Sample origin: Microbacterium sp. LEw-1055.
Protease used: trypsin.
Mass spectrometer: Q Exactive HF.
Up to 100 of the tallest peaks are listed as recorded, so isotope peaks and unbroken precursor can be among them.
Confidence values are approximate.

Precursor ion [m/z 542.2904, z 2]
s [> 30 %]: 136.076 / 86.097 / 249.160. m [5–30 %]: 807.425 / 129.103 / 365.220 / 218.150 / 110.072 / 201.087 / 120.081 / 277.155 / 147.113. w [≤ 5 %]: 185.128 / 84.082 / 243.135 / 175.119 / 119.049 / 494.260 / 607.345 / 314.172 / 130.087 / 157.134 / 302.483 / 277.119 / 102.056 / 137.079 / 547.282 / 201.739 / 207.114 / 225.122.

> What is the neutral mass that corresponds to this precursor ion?
First m/z − 1.00728, then × 2: 1082.566 Da.

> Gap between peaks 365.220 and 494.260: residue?
Between the peaks lies a gap of 129.040, matching glutamate (E), for which the residue mass is 129.043.

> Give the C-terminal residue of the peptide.
K = lysine.

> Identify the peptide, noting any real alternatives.
LYAELEFAK
Confidence: confident, 99%

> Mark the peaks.
* 136.08 = imm(Y)
* 86.10 = imm(L/I)
* 249.16 = a2
* 807.43 = y7
* 129.10 = y1-H2O
* 365.22 = y3
* 218.15 = y2
* 201.09 = int(AE)
* 120.08 = imm(F)
* 277.16 = b2
* 147.11 = y1
* 84.08 = imm(K-NH3)
* 243.14 = int(EL)
* 494.26 = y4
* 607.35 = y5
* 314.17 = int(AEL)
* 130.09 = y1-NH3
* 277.12 = int(EF)
* 102.06 = imm(E)
* 137.08 = imm(Y) isotope
* 225.12 = int(EL-H2O)